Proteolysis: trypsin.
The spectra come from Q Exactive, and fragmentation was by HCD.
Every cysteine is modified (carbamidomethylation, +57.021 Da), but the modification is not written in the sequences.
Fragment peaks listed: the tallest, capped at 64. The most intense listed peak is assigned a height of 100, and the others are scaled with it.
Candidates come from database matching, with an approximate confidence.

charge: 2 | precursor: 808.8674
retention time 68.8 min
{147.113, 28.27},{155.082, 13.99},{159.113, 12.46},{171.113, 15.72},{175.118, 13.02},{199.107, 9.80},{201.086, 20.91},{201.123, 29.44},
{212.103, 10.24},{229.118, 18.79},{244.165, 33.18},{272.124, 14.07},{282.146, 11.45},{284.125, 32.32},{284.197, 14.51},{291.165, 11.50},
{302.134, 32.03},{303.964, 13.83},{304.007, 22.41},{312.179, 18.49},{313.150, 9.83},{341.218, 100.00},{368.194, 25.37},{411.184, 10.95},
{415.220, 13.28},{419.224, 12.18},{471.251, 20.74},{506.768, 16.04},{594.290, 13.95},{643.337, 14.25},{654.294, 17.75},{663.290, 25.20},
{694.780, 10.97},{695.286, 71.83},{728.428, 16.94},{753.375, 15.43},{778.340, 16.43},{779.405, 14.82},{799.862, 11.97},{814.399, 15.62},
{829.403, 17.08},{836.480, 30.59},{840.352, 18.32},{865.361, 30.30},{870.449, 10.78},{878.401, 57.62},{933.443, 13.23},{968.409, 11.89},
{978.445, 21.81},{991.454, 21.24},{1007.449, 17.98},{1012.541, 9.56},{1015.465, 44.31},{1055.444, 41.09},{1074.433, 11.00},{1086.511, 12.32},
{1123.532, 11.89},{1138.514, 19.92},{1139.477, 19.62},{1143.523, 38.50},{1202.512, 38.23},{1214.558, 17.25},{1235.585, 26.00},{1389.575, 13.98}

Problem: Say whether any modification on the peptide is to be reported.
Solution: Yes (oxidation on M9).

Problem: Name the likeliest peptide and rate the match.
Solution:
* ATELFSQWM[+15.9949]ESSGK (confidence 0.99)

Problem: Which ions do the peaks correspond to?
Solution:
147.11,y1
155.08,b2-H2O
284.13,b3-H2O
291.17,y3
302.13,b3
415.22,b4
799.86,prec-H2O++
840.35,y7
968.41,y8
1055.44,y9
1138.51,y10-CH4SO
1202.51,y10
Likely also present: EVAEAATVVAAAEAGAGEDASSQPPK [z=3] - b2 229.12, y2 244.17, y3 341.22, y6 643.34, y8 829.40, b9 870.45, y10 1015.47, y11 1086.51, y12 1143.52, y13 1214.56